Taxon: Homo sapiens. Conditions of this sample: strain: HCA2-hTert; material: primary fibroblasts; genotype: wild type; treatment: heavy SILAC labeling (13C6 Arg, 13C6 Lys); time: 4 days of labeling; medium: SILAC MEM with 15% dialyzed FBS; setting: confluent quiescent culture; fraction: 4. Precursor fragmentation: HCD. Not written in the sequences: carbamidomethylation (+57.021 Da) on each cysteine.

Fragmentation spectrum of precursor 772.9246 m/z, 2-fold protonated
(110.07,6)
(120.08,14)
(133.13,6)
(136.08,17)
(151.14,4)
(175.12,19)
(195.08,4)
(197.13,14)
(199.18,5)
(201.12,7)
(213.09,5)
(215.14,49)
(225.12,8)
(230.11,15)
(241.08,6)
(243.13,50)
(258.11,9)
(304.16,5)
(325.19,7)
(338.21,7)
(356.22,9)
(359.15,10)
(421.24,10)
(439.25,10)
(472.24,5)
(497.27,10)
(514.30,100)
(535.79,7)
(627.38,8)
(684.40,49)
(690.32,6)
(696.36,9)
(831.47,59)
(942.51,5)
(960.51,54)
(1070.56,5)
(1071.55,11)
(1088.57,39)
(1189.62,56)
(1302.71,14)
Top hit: ELLTQEFGIPIER - very strong, 99%
Chemical formula: C70H113N17O22
Calculated mass: 1543.8246 Da
Source protein: Alanine--tRNA ligase, cytoplasmic (AARS1, P49588)
Location: 120-132
Precursor neutral mass: 1543.835 Da
Order not shown by the fragments: E1-L2, P10-I11
Assignments:
- 175.12: y1
- 304.16: y2
- 514.30: y4
- 627.38: y5
- 684.40: y6
- 831.47: y7
- 960.51: y8
- 1088.57: y9
- 1189.62: y10
- 1302.71: y11
- 243.13: b2
- 356.22: b3
- 497.27: y4-NH3
- 942.51: y8-H2O
- 1070.56: y9-H2O
- 1071.55: y9-NH3
- 535.79: y9-H2O^2
- 225.12: b2-H2O
- 338.21: b3-H2O
- 439.25: b4-H2O
- 696.36: b6-H2O
- 215.14: a2
- 230.11: int(TQ)
- 258.11: int(QE)
- 359.15: int(TQE)
- 472.24: int(LTQE)
- 120.08: imm. F